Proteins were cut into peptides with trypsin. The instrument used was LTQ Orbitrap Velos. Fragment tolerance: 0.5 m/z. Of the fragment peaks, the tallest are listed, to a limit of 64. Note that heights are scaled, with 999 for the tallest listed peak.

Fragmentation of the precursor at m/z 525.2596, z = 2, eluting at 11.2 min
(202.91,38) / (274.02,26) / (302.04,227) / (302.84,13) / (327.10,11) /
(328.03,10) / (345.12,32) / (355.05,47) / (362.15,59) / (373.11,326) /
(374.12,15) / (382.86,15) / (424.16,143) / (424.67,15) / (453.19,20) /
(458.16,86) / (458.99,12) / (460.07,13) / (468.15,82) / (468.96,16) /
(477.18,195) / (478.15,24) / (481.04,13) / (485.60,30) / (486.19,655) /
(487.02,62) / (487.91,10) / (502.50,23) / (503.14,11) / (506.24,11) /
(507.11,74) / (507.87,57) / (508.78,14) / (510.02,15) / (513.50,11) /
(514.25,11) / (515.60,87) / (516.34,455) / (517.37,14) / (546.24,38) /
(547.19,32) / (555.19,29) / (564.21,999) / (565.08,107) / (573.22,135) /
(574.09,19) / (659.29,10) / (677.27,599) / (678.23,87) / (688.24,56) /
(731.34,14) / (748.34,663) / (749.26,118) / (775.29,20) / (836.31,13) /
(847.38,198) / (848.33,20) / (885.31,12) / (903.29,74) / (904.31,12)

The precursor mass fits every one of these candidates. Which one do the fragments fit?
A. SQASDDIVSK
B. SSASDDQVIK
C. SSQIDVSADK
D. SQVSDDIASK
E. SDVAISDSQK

SDVAISDSQK, listed as E. b and y ions matched in the spectrum: 2 for A, 3 for B, 3 for C, 2 for D and 15 for E.

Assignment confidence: 99%
Fragment annotation:
362.15: y3
477.18: y4
564.21: y5
677.27: y6
748.34: y7
847.38: y8
424.16: y8 2+
202.91: b2
302.04: b3
373.11: b4
486.19: b5
573.22: b6
688.24: b7
903.29: b9
546.24: y5-H2O
355.05: b4-H2O
468.15: b5-H2O
555.19: b6-H2O
458.16: a5
516.34: parent-H2O 2+
374.12: b4 iso1
468.96: b5-H2O iso1
478.15: y4 iso1
487.02: b5 iso1
565.08: y5 iso1
574.09: b6 iso1
678.23: y6 iso1
749.26: y7 iso1
848.33: y8 iso1
904.31: b9 iso1